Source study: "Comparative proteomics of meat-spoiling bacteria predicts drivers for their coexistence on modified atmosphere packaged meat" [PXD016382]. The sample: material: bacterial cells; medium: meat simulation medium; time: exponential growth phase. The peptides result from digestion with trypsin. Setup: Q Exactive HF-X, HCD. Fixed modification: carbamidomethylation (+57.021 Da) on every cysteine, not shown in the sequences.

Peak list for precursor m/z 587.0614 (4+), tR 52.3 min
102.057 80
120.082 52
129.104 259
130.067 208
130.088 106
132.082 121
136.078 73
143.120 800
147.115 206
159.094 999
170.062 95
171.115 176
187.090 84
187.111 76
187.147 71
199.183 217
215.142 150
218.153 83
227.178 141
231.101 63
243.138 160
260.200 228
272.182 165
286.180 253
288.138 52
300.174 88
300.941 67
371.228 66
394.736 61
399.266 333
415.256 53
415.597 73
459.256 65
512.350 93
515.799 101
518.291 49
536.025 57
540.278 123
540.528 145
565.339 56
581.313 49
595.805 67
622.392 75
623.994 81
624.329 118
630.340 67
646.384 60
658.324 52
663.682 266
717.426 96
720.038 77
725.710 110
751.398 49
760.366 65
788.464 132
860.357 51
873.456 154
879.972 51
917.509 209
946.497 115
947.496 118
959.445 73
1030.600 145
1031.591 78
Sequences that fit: {"GLWTEEKENEVIEAAKEEIK": 0.99}
Elemental formula: C103H165N25O37
Calculated monoisotopic mass: 2344.1798 Da
Precursor mass error: +15.6 ppm
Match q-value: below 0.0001
Residues whose order the peaks leave open: G1-L2, T4-E5, E6-K7, E8-E10
Identified fragments: 102.06 [immonium E]; 129.10 [y1-H2O+]; 130.09 [y1-NH3+]; 143.12 [a2+]; 147.12 [y1+]; 159.09 [immonium W]; 171.12 [b2+]; 215.14 [int(IE-CO)]; 231.10 [int(TE)]; 243.14 [int(IE)]; 260.20 [y2+]; 272.18 [int(LW-CO)]; 288.14 [int(WT)]; 300.17 [int(LW)]; 394.74 [y7++]; 459.26 [y8++]; 515.80 [y9++]; 518.29 [y4+]; 565.34 [y10++]; 646.38 [y5+]; 658.32 [b11++]; 663.68 [y17+++]; 717.43 [y6+]; 725.71 [y18+++]; 751.40 [y13++]; 788.46 [y7+]; 879.97 [y15++]; 917.51 [y8+]; 1030.60 [y9+]